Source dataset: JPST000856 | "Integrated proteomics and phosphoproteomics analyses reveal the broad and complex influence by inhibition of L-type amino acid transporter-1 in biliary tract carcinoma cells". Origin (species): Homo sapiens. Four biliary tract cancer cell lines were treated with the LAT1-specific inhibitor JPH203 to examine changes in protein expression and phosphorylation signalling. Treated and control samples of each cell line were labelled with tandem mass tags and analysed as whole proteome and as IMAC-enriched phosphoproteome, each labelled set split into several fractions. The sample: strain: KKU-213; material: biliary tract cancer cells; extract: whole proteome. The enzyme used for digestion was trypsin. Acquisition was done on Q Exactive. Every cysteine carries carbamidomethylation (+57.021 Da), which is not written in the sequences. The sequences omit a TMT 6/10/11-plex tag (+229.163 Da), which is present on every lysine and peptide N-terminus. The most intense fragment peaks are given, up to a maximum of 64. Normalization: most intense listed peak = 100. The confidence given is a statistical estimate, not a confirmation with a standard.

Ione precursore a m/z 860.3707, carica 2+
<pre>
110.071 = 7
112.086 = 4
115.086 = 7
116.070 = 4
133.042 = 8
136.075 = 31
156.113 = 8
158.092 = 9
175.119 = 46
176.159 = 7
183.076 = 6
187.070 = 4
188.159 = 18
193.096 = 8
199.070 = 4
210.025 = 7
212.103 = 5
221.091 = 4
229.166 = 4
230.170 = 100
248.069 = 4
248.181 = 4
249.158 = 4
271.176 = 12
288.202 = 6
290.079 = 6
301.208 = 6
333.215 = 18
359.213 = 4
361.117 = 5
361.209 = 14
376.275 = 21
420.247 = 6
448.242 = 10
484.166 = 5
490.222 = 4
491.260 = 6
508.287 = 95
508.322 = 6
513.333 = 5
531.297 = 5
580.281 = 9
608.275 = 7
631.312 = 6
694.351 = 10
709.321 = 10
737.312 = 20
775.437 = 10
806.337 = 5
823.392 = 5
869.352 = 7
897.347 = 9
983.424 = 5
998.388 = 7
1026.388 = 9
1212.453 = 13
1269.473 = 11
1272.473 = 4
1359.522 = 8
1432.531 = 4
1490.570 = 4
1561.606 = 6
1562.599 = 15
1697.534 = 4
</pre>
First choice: MSCECEADGYIR - 99%
Theoretical neutral mass: 1718.7265 Da | Share of listed intensity explained: 74% | Bond coverage: 10 of 11 | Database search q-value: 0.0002 | From protein: UL16-binding protein 3 (ULBP3, Q9BZM4) | Measured neutral mass: 1718.727 Da | Residues whose order the peaks leave open: A7-D8
Annotated peaks: 112.086 is imm(R-NH3); 133.042 is imm(C(cam)); 136.075 is imm(Y); 158.092 is y1-NH3; 175.119 is y1; 187.070 is internal AD; 193.096 is internal GY-CO; 221.091 is internal GY; 230.170 is intact tag; 248.069 is internal SC; 271.176 is y2-NH3; 288.202 is y2; 290.079 is internal CE; 333.215 is a1; 361.117 is internal CEA; 361.209 is b1; 420.247 is a2; 448.242 is b2; 491.260 is y4-NH3; 508.287 is y4; 580.281 is a3; 608.275 is b3; 694.351 is y6; 709.321 is a4; 737.312 is b4; 823.392 is y7; 869.352 is a5; 897.347 is b5; 983.424 is y8; 998.388 is a6; 1026.388 is b6; 1212.453 is b8; 1269.473 is b9; 1359.522 is y11; 1432.531 is b10